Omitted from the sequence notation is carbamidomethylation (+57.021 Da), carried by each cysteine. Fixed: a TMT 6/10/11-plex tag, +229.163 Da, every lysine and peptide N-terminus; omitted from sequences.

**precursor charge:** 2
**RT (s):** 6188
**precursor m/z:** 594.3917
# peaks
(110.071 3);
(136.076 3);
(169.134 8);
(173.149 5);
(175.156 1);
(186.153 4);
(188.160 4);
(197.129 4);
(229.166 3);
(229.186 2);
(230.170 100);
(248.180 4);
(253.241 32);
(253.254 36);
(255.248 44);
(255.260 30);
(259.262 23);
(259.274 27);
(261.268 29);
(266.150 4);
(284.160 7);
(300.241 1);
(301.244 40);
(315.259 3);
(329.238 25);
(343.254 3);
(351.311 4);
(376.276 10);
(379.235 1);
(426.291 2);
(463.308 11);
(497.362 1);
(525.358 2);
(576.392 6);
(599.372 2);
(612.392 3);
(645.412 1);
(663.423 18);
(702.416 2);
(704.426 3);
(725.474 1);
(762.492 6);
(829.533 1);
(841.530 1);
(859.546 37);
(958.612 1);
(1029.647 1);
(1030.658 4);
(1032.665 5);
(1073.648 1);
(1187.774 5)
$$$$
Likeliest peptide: VPVSLSK - 0.99
Monoisotopic mass: 1186.7691 Da | Intensity explained: 49% | Protein's organism: Mytilus galloprovincialis | Stretches of unproven order: none
Fragment matches: 376.276: y1; 463.308: y2; 576.392: y3; 663.423: y4; 762.492: y5; 859.546: y6; 329.238: b1; 426.291: b2; 525.358: b3; 612.392: b4; 725.474: b5; 645.412: y4-H2O; 841.530: y6-H2O; 301.244: a1; 497.362: a3; 1187.774: parent; 266.150: internal PVS-H2O; 284.160: internal PVS; 230.170: intact tag

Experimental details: Organism of origin: Mytilus galloprovincialis. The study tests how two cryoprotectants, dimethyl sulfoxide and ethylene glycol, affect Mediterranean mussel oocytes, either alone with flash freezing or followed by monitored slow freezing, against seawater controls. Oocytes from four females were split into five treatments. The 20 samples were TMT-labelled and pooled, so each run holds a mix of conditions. Sample conditions: material: oocytes; multiplexed conditions: seawater control, DMSO 1.5 M, ethylene glycol 1.5 M, each cryoprotectant with flash freezing or monitored slow freezing; fraction: 7. Protease for the digest: trypsin. Mass spectrometer used: LTQ Orbitrap Elite.